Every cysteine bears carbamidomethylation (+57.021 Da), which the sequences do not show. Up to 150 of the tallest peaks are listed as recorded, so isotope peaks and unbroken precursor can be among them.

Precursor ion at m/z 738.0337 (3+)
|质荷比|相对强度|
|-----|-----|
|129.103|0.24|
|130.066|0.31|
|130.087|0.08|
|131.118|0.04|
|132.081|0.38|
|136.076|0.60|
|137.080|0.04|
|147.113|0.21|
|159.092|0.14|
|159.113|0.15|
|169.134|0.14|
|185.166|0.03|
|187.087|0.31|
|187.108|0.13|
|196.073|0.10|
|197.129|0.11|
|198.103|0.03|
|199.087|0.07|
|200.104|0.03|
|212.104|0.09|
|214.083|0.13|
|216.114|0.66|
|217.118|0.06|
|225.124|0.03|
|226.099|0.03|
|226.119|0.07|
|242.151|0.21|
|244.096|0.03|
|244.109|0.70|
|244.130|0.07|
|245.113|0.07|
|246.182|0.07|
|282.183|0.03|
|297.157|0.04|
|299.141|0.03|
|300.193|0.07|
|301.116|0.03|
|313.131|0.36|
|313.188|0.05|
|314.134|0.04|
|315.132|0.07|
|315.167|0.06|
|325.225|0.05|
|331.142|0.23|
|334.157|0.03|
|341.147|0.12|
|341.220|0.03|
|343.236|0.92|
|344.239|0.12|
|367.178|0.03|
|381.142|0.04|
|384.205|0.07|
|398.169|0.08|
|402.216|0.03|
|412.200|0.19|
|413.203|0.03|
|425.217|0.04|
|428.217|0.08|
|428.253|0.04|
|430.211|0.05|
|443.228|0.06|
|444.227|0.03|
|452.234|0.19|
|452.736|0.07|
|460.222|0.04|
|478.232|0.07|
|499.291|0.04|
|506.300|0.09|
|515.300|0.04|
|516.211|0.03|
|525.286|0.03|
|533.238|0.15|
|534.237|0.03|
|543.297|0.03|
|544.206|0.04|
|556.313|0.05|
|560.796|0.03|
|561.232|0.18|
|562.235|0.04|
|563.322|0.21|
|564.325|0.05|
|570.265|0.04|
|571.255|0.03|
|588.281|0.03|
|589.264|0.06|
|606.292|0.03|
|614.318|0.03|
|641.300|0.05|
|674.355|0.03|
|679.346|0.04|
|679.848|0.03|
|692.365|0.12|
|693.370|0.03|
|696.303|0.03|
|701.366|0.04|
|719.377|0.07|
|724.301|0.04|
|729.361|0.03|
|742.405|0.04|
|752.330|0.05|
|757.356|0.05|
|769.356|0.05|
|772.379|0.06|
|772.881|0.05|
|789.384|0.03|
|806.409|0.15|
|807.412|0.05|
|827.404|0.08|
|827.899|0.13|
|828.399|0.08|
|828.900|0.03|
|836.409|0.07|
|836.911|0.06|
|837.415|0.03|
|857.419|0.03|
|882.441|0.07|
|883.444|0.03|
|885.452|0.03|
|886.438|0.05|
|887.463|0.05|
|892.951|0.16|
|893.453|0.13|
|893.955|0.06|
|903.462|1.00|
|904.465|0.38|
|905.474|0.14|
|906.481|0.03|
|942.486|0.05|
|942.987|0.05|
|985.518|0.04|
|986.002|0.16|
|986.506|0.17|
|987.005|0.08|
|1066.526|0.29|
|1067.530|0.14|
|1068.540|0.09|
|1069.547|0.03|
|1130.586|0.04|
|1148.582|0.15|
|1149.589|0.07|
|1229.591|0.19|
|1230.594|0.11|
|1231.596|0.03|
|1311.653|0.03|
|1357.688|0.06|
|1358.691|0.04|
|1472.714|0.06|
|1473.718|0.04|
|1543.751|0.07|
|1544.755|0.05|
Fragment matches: 147.113 y1 +K, 1066.526 y9, 1543.751 y14, 772.379 y14^2, 836.409 y16^2 +AG, 242.151 b2 +QI, 827.404 b9, 129.103 y1-H2O, 130.087 y1-NH3, 719.377 y6-NH3, 827.899 y16-NH3^2, 225.124 b2-NH3, 772.881 y14^2 iso1, 828.399 y16-NH3^2 iso1, 828.900 y16-NH3^2 iso2, 836.911 y16^2 iso1, 837.415 y16^2 iso2, 1067.530 y9 iso1, 1068.540 y9 iso2, 1069.547 y9 iso3, 1544.755 y14 iso1
Sequences that fit:
1) QIPDSAGTGTAFLCGVKTNM[+15.9949]K: fairly confident, 90%
PTMs: oxidation on M20; Monoisotopic mass: 2211.0664 Da; Error: +5.8 ppm; Bond coverage: 6 of 20; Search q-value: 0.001; Neutral mass: 2211.079 Da

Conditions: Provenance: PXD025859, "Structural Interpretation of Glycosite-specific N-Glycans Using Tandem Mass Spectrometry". Conditions of this sample: organism: Mus musculus; material: brain; treatment: hexosaminidase. The digestion used trypsin. Recorded with HCD fragmentation (instrument: Orbitrap Fusion Lumos).